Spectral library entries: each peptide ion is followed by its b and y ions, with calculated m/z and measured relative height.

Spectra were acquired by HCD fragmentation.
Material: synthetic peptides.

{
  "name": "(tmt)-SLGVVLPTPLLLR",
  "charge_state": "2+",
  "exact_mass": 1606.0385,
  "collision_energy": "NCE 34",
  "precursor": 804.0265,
  "peaks": {"685.445": [100, "b_5"], "798.529": [100, "b_6"], "586.376": [97, "b_4"], "317.202": [95, "b_1"], "809.524": [78, "y_7"], "175.119": [75, "y_1"], "430.286": [64, "b_2"], "487.308": [64, "b_3"], "1021.677": [39, "y_9"], "922.608": [35, "y_8"], "1177.767": [34, "y_11"], "996.629": [19, "b_8"], "1290.851": [15, "y_12"], "611.424": [14, "y_5"], "1120.745": [10, "y_10"], "288.203": [9, "y_2"], "401.287": [7, "y_3"], "1206.766": [4, "b_10"], "712.472": [3, "y_6"], "1319.850": [3, "b_11"], "1432.934": [3, "b_12"], "895.581": [1, "b_7"]}
}

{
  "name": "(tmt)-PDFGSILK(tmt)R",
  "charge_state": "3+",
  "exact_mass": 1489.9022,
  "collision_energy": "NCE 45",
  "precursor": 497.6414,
  "peaks": {"442.250": [100, "b_2"], "175.119": [89, "y_1"], "733.372": [47, "b_5"], "525.337": [40, "y_7++"], "646.340": [40, "b_4"], "589.318": [20, "b_3"], "902.598": [13, "y_6"], "1164.694": [13, "y_8"], "846.456": [11, "b_6"], "1049.667": [9, "y_7"], "451.803": [5, "y_6++"], "959.540": [5, "b_7"], "323.234": [4, "y_3++"], "379.776": [4, "y_4++"], "532.377": [4, "y_2"], "582.851": [4, "y_8++"], "645.461": [4, "y_3"], "266.692": [2, "y_2++"], "423.292": [2, "y_5++"], "758.545": [2, "y_4"]}
}

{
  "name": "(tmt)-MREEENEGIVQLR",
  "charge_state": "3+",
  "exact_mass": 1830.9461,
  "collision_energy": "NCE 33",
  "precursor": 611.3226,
  "peaks": {"659.319": [100, "b_9++"], "602.777": [69, "b_8++"], "685.436": [66, "y_6"], "772.882": [50, "b_11++"], "708.853": [49, "b_10++"], "175.119": [47, "y_1"], "515.330": [43, "y_4"], "574.266": [37, "b_7++"], "509.745": [28, "b_6++"], "829.424": [23, "b_12++"], "388.202": [20, "b_4++"], "416.262": [20, "y_3"], "814.478": [20, "y_7"], "452.723": [19, "b_5++"], "928.521": [18, "y_8"], "628.414": [12, "y_5"], "1057.564": [8, "y_9"], "259.160": [6, "b_2++"], "1204.547": [6, "b_8"], "323.681": [5, "b_3++"], "1317.631": [5, "b_9"], "288.203": [4, "y_2"]}
}

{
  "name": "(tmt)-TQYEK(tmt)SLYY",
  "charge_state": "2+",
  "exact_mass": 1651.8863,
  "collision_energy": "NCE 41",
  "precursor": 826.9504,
  "peaks": {"459.276": [100, "b_2"], "331.218": [81, "b_1"], "751.382": [67, "b_4"], "622.340": [52, "b_3"], "598.340": [37, "b_6++"], "554.824": [28, "b_5++"], "902.518": [12, "y_5"], "654.882": [8, "b_7++"], "1031.561": [7, "y_6"], "345.145": [5, "y_2"], "1108.640": [5, "b_5"], "1194.624": [5, "y_7"], "182.081": [2, "y_1"], "736.414": [2, "b_8++"], "1322.683": [2, "y_8"]}
}